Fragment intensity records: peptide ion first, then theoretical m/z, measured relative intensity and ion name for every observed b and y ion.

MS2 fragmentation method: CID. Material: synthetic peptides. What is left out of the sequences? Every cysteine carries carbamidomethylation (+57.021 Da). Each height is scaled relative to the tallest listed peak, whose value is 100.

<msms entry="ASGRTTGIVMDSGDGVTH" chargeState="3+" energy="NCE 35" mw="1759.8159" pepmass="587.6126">
<moz>257.124 316.162 336.651 356.193 372.199 372.704 394.164 413.214 422.238 459.685 473.247 487.758 509.219 528.241 545.271 565.761 574.294 594.272 617.298 631.316 644.796 672.295 674.812 695.319 703.322 744.400 752.857 773.370 787.322 801.881 803.380 843.468 845.397 918.362 974.509 1017.431</moz>
<int>13 2 2 5 2 20 5 48 90 58 4 50 46 24 93 18 14 2 15 5 12 65 22 2 16 74 17 3 100 14 26 78 9 47 9 9</int>
<label>"y2" "b7(2+)" "y7(2+)" "y3" "b4" "b8(2+)" "y8(2+)" "y4" "b9(2+)" "y9(2+)" "b5" "b10(2+)" "y10(2+)" "y5" "b11(2+)" "y11(2+)" "b6" "y12(2+)" "b13(2+)" "b7" "y13(2+)" "y7" "b14(2+)" "y14(2+)" "b15(2+)" "b8" "b16(2+)" "y15(2+)" "y8" "y16(2+)" "b17(2+)" "b9" "y17(2+)" "y9" "b10" "y10"</label>
</msms>

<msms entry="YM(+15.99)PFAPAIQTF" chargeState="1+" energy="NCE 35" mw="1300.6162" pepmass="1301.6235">
<moz>626.264 676.366 747.404 794.354 907.438 991.525 1035.497 1136.544</moz>
<int>9 93 23 9 47 100 26 22</int>
<label>"b5" "y6" "y7" "b7" "b8" "y9" "b9" "b10"</label>
</msms>

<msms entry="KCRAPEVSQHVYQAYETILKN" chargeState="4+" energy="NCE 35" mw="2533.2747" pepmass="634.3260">
<moz>244.166 261.156 359.211 371.687 374.240 398.533 421.221 431.556 440.742 445.234 464.737 476.261 485.910 487.324 493.593 516.271 528.766 536.279 540.290 552.275 565.290 588.372 597.296 606.630 613.324 621.822 641.327 646.830 649.644 671.356 673.678 683.327 697.357 717.414 721.021 728.362 739.886 742.366 749.390 758.716 792.391 801.414 802.734 803.915 827.910 841.435 847.431 880.477 896.965 909.441 928.467 951.515 961.486 973.963 1024.486 1045.531 1079.573 1081.028 1137.570 1242.636</moz>
<int>4 9 1 1 10 26 2 33 2 1 2 5 23 7 1 4 84 4 4 21 4 22 100 23 12 6 2 30 28 4 4 34 4 21 23 24 5 5 5 43 45 41 30 20 51 4 2 15 4 16 1 15 1 13 20 1 7 11 7 10</int>
<label>"y4(2+)" "y2" "y6(2+)" "b6(2+)" "y3" "b10(3+)" "b7(2+)" "b11(3+)" "y7(2+)" "b3" "b8(2+)" "y8(2+)" "b12(3+)" "y4" "y12(3+)" "b4" "b9(2+)" "y13(3+)" "y9(2+)" "b14(3+)" "y14(3+)" "y5" "b10(2+)" "b15(3+)" "b5" "y10(2+)" "y16(3+)" "b11(2+)" "b16(3+)" "y11(2+)" "y17(3+)" "b17(3+)" "y18(3+)" "y6" "b18(3+)" "b12(2+)" "y12(2+)" "b6" "y19(3+)" "b19(3+)" "b13(2+)" "b20(3+)" "y20(3+)" "y13(2+)" "b14(2+)" "b7" "y14(2+)" "y7" "y15(2+)" "b15(2+)" "b8" "y8" "y16(2+)" "b16(2+)" "b17(2+)" "y18(2+)" "y9" "b18(2+)" "b19(2+)" "y10"</label>
</msms>

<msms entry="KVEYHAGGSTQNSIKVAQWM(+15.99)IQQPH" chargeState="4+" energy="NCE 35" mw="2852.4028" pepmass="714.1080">
<moz>228.171 253.130 311.669 329.171 357.213 364.690 381.188 385.187 393.201 421.711 465.227 478.226 491.576 498.934 509.247 515.751 520.277 527.945 534.274 542.256 565.959 567.297 577.774 579.781 590.976 608.646 622.331 627.308 633.662 636.802 642.328 657.336 671.339 680.318 690.346 691.356 695.689 728.373 733.032 736.860 744.700 747.898 769.366 778.718 782.395 785.394 791.414 800.908 825.081 833.073 842.416 848.435 850.442 867.767 876.087 885.960 900.118 909.110 912.465 929.448 949.990 955.445 962.989 1006.505 1030.495 1035.015 1043.029 1063.526 1083.504 1099.045 1116.547 1154.541 1158.554 1173.089 1237.118 1253.609 1272.597 1381.704 1472.713</moz>
<int>2 36 3 14 6 27 19 5 5 8 11 23 16 6 27 14 8 3 3 9 8 11 5 28 17 5 91 16 11 41 6 31 17 38 33 16 20 27 20 41 73 23 44 16 48 8 39 12 78 30 11 100 16 56 28 31 11 88 34 11 84 34 20 12 12 16 41 36 8 20 38 11 5 14 6 3 3 2 3</int>
<label>"b2" "y2" "y5(2+)" "b5(2+)" "b3" "b6(2+)" "y3" "y6(2+)" "b7(2+)" "b8(2+)" "b9(2+)" "y7(2+)" "b14(3+)" "y12(3+)" "y4" "b10(2+)" "b4" "y13(3+)" "b15(3+)" "y8(2+)" "y14(3+)" "b16(3+)" "y9(2+)" "b11(2+)" "b17(3+)" "y15(3+)" "y5" "y10(2+)" "b18(3+)" "b12(2+)" "y16(3+)" "b5" "y17(3+)" "b13(2+)" "y18(3+)" "y11(2+)" "b19(3+)" "b6" "y20(3+)" "b14(2+)" "b20(3+)" "y12(2+)" "y6" "y21(3+)" "b21(3+)" "b7" "y13(2+)" "b15(2+)" "b22(3+)" "y22(3+)" "b8" "y14(2+)" "b16(2+)" "b23(3+)" "y23(3+)" "b17(2+)" "b24(3+)" "y24(3+)" "y15(2+)" "b9" "b18(2+)" "y7" "y16(2+)" "y17(2+)" "b10" "y18(2+)" "b19(2+)" "y19(2+)" "y8" "y20(2+)" "b20(2+)" "y9" "b11" "b21(2+)" "b22(2+)" "y10" "b12" "y11" "b14"</label>
</msms>

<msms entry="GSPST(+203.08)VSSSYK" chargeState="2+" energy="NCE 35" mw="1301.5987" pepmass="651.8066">
<moz>484.240 571.272 579.780 633.273 670.341</moz>
<int>2 7 100 1 3</int>
<label>"y4" "y5" "y9(2+)" "b5" "y6"</label>
</msms>

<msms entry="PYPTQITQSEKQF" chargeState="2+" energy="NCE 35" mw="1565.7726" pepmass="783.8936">
<moz>261.123 294.145 422.240 459.224 551.282 587.282 637.325 638.314 653.836 700.366 701.354 735.367 766.373 801.414 867.421 929.473 980.505 1016.505 1108.563 1145.547 1209.611 1273.642 1306.664</moz>
<int>7 5 7 2 2 6 2 12 100 17 42 25 19 4 22 9 10 3 3 8 4 26 54</int>
<label>"b2" "y2" "y3" "b4" "y4" "b5" "b11(2+)" "y5" "y11(2+)" "b6" "b12(2+)" "y12(2+)" "y6" "b7" "y7" "b8" "y8" "b9" "y9" "b10" "y10" "b11" "y11"</label>
</msms>

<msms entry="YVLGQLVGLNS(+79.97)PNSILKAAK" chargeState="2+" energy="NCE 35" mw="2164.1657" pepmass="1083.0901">
<moz>376.223 417.282 433.245 530.366 561.303 611.813 643.450 668.355 674.387 696.866 730.482 746.400 773.456 802.942 830.477 844.525 866.971 895.482 939.000 941.578 943.561 952.024 974.519 1001.558 1010.037 1057.604 1108.576 1222.619 1224.602 1321.655 1335.703 1392.725 1435.698 1491.793 1522.730 1604.877 1635.814 1748.898 1789.957 1876.993 1903.041</moz>
<int>5 9 3 19 15 4 16 3 21 5 14 7 21 7 14 10 9 27 11 100 34 41 14 14 10 18 14 29 8 5 13 93 6 30 3 15 3 3 2 7 2</int>
<label>"b3" "y4" "b4" "y5" "b5" "y11(2+)" "y6" "y12(2+)" "b6" "y13(2+)" "y7" "y14(2+)" "b7" "y15(2+)" "b8" "y8" "y16(2+)" "y17(2+)" "b17(2+)" "y9" "b9" "y18(2+)" "b18(2+)" "y19(2+)" "b19(2+)" "b10" "y10" "y11" "b11" "b12" "y12" "y13" "b13" "y14" "b14" "y15" "b15" "b16" "y17" "b17" "y18"</label>
</msms>

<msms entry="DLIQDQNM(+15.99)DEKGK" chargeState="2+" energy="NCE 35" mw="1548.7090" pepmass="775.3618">
<moz>229.118 332.229 342.202 461.272 470.261 540.735 576.299 585.288 604.764 661.306 713.346 717.848 723.334 827.389 837.377 965.436 974.425 1080.463 1089.452 1208.521 1218.494 1321.605 1346.589 1403.611</moz>
<int>17 17 22 33 11 6 17 28 44 67 11 100 17 6 33 67 11 94 17 44 17 6 11 6</int>
<label>"b2" "y3" "b3" "y4" "b4" "y9(2+)" "y5" "b5" "y10(2+)" "y11(2+)" "b6" "y12(2+)" "y6" "b7" "y7" "y8" "b8" "y9" "b9" "y10" "b10" "y11" "b11" "b12"</label>
</msms>

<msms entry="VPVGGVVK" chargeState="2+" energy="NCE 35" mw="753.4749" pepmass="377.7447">
<moz>147.113 197.128 279.684 296.197 328.211 459.293 509.308 558.361 608.377 655.414</moz>
<int>1 7 2 2 100 6 4 18 2 12</int>
<label>"y1" "b2" "y6(2+)" "b3" "y7(2+)" "y5" "b6" "y6" "b7" "y7"</label>
</msms>

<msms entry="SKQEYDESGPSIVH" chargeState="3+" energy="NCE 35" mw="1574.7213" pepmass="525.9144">
<moz>156.077 216.134 228.134 255.145 276.661 305.171 318.653 344.193 348.687 368.229 376.167 413.209 440.688 455.261 470.722 473.235 484.204 512.715 552.314 561.241 604.757 609.336 616.775 636.299 661.299 680.804 696.367 710.833 751.326 825.410 880.368 940.437 967.400 1024.422</moz>
<int>2 6 1 7 51 30 2 4 25 5 8 6 24 16 13 10 21 41 100 3 4 53 2 12 6 8 39 3 13 4 17 2 13 13</int>
<label>"y1" "b2" "y4(2+)" "y2" "y5(2+)" "y6(2+)" "b5(2+)" "b3" "y7(2+)" "y3" "b6(2+)" "y8(2+)" "b7(2+)" "y4" "y9(2+)" "b4" "b8(2+)" "b9(2+)" "y5" "b10(2+)" "b11(2+)" "y6" "y11(2+)" "b5" "b12(2+)" "y12(2+)" "y7" "b13(2+)" "b6" "y8" "b7" "y9" "b8" "b9"</label>
</msms>